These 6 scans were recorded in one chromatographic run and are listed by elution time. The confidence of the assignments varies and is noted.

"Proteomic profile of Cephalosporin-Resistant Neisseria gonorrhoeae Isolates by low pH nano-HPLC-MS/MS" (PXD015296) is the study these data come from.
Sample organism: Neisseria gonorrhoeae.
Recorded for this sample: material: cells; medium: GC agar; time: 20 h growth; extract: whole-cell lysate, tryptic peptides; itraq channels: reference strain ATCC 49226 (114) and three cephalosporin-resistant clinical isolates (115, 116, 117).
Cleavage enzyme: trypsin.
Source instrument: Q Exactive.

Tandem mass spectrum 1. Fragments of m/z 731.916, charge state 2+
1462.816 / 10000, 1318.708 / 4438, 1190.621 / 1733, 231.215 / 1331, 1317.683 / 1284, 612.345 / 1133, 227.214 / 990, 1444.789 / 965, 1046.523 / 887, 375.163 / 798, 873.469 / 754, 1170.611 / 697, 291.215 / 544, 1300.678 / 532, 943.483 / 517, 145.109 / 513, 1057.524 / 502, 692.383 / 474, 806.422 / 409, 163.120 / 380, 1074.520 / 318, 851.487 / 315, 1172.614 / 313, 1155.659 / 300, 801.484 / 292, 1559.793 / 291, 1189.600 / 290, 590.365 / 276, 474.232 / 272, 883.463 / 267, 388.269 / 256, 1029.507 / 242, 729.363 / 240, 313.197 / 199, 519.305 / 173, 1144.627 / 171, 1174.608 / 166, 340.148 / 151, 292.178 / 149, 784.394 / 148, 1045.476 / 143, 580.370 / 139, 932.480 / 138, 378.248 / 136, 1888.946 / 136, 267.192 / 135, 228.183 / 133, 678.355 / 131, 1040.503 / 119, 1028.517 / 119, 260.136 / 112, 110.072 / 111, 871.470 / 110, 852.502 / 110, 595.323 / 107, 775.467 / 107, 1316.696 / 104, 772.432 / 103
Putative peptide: [+144.1021]-YK[+144.1021]VGDGIEK[+144.1021] with a sodium ion in place of a proton (+21.982 Da); the site is not settled
Reliability: 0.40
Also possible: nothing close
Ion assignments: 1462.816 precursor; 873.469 b5; 291.215 y1; 145.109 tag ion; 1172.614 b8; 1155.659 y8; 590.365 y4; 883.463 y7; 1144.627 a8; 784.394 y6; 580.370 b2

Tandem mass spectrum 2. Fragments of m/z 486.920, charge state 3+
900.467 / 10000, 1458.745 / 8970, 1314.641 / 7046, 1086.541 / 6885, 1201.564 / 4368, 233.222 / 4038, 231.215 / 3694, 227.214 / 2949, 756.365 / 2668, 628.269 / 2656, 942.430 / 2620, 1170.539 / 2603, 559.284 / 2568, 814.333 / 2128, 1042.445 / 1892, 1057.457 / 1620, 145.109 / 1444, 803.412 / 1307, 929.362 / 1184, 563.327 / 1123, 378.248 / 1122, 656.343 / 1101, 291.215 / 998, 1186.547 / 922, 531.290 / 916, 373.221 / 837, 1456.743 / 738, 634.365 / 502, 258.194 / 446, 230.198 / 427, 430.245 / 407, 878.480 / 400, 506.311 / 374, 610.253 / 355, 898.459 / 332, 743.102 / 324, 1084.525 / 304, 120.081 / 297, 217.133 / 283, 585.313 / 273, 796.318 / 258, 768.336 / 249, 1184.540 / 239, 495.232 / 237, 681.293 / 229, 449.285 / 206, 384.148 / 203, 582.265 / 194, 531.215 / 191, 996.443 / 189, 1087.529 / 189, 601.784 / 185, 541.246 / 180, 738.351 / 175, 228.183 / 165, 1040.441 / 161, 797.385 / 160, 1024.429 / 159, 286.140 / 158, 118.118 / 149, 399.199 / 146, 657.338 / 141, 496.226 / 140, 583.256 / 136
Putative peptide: no reliable match

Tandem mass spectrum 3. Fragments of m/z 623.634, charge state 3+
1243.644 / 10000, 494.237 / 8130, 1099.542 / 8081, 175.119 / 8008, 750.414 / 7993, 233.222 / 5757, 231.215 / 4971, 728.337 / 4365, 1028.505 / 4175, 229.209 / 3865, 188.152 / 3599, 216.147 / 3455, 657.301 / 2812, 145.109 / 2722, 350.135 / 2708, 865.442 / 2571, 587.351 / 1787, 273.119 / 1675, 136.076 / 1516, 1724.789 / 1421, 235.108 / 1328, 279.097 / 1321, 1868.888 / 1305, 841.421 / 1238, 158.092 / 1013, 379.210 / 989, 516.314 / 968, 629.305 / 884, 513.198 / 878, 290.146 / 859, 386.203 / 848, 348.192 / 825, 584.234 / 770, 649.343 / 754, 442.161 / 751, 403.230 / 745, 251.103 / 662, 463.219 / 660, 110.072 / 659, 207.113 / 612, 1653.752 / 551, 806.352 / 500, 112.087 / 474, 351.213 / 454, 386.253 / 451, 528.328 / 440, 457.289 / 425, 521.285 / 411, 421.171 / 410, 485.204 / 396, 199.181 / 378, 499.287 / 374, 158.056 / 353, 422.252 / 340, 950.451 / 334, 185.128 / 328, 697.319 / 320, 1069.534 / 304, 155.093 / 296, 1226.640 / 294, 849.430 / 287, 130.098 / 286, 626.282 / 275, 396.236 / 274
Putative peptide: [+144.1021]-AGIAAMGPDISETAQDR with a sodium ion in place of a proton (+21.982 Da); the site is not settled
Reliability: 0.90
Also possible: nothing close
Ion assignments: 175.119 y1; 188.152 a1; 216.147 b1; 145.109 tag ion; 273.119 y2-NH3; 1868.888 precursor; 158.092 y1-NH3; 290.146 y2; 1653.752 y16; 112.087 Imm-R-NH3; 386.253 b3; 528.328 b5; 457.289 b4; 950.451 b9

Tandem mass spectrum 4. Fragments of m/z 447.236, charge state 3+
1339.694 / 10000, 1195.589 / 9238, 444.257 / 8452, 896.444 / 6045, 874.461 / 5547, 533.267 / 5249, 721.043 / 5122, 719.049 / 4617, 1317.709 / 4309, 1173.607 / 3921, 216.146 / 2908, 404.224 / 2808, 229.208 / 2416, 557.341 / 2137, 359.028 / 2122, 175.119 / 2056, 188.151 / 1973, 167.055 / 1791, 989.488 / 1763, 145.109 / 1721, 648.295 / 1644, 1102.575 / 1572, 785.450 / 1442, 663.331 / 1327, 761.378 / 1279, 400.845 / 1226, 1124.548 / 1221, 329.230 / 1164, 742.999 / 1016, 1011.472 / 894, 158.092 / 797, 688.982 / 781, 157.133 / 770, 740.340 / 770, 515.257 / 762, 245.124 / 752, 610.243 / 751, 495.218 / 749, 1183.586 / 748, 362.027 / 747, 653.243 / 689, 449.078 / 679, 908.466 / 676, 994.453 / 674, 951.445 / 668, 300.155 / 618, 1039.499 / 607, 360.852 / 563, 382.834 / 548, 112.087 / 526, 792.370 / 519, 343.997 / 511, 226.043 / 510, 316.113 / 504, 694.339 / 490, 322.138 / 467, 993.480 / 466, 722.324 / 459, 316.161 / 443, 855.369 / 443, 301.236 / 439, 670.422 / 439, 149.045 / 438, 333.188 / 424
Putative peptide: [+144.1021]-AIDLIDEAASR and a sodium ion in place of a proton (+21.982 Da), position not fixed by the fragments
Reliability: 0.90
Also possible: nothing close
Ion assignments: 1339.694 precursor; 444.257 b3; 896.444 y8; 533.267 y5; 216.146 b1; 404.224 y4; 557.341 b4; 175.119 y1; 188.151 a1; 145.109 tag ion; 1124.548 y10; 329.230 b2; 1011.472 y9; 158.092 y1-NH3; 515.257 y5-H2O; 245.124 y2-NH3; 653.243 y6-NH3; 112.087 Imm-R-NH3; 316.161 y3-NH3; 301.236 a2; 670.422 b5; 333.188 y3

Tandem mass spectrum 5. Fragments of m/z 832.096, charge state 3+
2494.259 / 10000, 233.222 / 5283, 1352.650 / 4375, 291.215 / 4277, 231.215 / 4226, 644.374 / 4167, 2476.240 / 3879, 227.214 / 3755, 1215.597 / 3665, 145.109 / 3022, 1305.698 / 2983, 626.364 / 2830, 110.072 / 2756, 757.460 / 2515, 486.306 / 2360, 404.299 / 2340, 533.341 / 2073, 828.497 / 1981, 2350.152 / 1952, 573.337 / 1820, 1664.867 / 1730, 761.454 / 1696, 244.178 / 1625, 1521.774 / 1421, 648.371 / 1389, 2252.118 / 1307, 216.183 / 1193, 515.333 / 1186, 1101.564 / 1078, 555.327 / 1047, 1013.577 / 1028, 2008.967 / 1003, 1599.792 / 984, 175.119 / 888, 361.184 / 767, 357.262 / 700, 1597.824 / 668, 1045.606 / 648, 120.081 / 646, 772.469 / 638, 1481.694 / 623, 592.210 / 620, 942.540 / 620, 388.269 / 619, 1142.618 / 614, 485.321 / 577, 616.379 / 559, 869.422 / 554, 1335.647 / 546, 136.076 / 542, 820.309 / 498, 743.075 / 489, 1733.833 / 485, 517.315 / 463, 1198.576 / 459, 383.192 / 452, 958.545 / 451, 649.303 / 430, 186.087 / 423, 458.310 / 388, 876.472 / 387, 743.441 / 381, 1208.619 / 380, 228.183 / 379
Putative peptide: [+144.1021]-VLESAIANAEHNN[-17.0265]GADIDELK[+144.1021]
Reliability: 0.55
Also possible: [+144.1021]-VLESAIANAEHN[-17.0265]NGADIDELK[+144.1021] [0.15]
Ion assignments under the best match: 2494.259 precursor; 1352.650 y11; 291.215 y1; 644.374 b5; 1215.597 y10; 145.109 tag ion; 626.364 b5-H2O; 110.072 Imm-H; 757.460 b6; 486.306 b3; 404.299 y2; 533.341 y3; 828.497 b7; 573.337 b4; 761.454 y5; 244.178 b1; 648.371 y4; 216.183 a1; 515.333 y3-H2O; 1101.564 y9; 555.327 b4-H2O; 1013.577 b9; 2008.967 y18; 357.262 b2; 1481.694 y12; 942.540 b8; 1142.618 b10; 616.379 a5; 869.422 y15(2+); 1335.647 y11-NH3; 1733.833 b16; 1198.576 y10-NH3; 186.087 internal-AN; 458.310 a3; 876.472 y6; 743.441 y5-H2O

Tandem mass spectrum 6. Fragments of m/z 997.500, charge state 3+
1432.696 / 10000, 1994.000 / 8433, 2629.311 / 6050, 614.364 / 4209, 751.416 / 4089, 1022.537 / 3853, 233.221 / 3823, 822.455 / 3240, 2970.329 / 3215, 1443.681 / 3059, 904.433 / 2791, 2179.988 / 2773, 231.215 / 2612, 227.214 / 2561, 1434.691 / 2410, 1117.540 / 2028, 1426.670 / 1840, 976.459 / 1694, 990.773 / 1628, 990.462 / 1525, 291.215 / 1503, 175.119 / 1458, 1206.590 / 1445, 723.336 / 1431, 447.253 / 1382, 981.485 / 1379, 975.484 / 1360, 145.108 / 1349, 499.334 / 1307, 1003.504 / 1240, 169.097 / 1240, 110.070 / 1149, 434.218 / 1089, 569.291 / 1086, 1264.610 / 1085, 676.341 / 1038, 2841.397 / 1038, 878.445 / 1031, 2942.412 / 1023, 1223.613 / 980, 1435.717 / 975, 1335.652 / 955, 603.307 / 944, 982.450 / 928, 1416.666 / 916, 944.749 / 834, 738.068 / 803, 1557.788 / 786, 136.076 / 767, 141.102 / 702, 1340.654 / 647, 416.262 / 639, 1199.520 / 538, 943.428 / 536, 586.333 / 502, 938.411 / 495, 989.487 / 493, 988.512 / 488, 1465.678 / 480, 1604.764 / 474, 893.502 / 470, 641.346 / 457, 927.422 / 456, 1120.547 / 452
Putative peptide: [+144.1021]-QLLDHAAENSYGLPAFNVNNLEQMR isolated at M+2
Reliability: 0.99
Also possible: nothing close
Modified residues: an iTRAQ 4-plex tag on the N-terminus; Explained intensity: 48%
Ion assignments: 1432.696 y12; 614.364 b4; 751.416 b5; 1022.537 b8; 822.455 b6; 1443.681 b12; 904.433 y7; 1117.540 y9; 1426.670 b12-NH3; 175.119 y1; 1206.590 b10-NH3; 447.253 b7(2+); 145.108 tag ion; 499.334 b3; 1003.504 y8; 169.097 internal-PA; 110.070 Imm-H; 434.218 y3; 1264.610 y10; 676.341 y5; 1223.613 b10; 1335.652 y11; 603.307 b10-H2O(2+); 136.076 Imm-Y; 141.102 internal-PA-CO; 893.502 b7